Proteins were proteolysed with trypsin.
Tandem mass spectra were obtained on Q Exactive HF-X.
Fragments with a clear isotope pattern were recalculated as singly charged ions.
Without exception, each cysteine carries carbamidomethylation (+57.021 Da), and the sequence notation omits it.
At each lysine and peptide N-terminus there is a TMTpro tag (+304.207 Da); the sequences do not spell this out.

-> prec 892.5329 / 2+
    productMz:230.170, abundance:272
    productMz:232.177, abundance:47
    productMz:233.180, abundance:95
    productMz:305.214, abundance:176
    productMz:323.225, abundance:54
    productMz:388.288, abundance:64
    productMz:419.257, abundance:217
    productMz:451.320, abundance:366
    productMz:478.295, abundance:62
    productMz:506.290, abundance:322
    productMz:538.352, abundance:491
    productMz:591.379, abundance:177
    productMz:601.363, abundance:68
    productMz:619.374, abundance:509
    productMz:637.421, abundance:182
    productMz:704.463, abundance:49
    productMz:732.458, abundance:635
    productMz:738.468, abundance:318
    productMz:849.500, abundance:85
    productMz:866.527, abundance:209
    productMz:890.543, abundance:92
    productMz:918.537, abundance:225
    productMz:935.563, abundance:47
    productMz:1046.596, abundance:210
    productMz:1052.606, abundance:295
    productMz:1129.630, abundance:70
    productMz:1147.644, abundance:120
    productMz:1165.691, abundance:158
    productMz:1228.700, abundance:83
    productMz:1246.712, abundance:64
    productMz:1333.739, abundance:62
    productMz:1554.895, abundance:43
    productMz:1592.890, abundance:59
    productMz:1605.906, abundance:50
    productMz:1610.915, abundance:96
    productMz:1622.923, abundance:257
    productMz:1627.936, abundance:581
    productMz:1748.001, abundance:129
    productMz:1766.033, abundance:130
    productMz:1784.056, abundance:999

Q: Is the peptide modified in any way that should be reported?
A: None.

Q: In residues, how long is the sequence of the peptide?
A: It contains 10 residues.

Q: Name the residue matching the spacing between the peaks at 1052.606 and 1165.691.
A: The interval measures 113.085 and matches leucine or isoleucine (L/I), residue mass 113.084.

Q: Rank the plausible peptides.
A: {"NSILWQTVSK": "99%"}

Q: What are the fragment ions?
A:
305.214	cleaved tag
419.257	b1
451.320	y1
478.295	a2
506.290	b2
538.352	y2
591.379	a3
601.363	b3-H2O
619.374	b3
637.421	y3
704.463	a4
732.458	b4
738.468	y4
849.500	y5-NH3
866.527	y5
890.543	a5
918.537	b5
1046.596	b6
1052.606	y6
1129.630	b7-H2O
1147.644	b7
1165.691	y7
1228.700	b8-H2O
1246.712	b8
1333.739	b9
1784.056	parent

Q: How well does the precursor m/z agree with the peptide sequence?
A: The expected m/z is 892.5317, making the error +1.3 ppm.

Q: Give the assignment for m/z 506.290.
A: m/z 506.290 is b2: the first 2 residues (NS), charge 1+.

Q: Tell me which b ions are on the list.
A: b1, b2, b3, b4, b5, b6, b7, b8 and b9.

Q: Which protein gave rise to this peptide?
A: Titin (TTN, A0A9F5I8Y1), residues 20595 to 20604.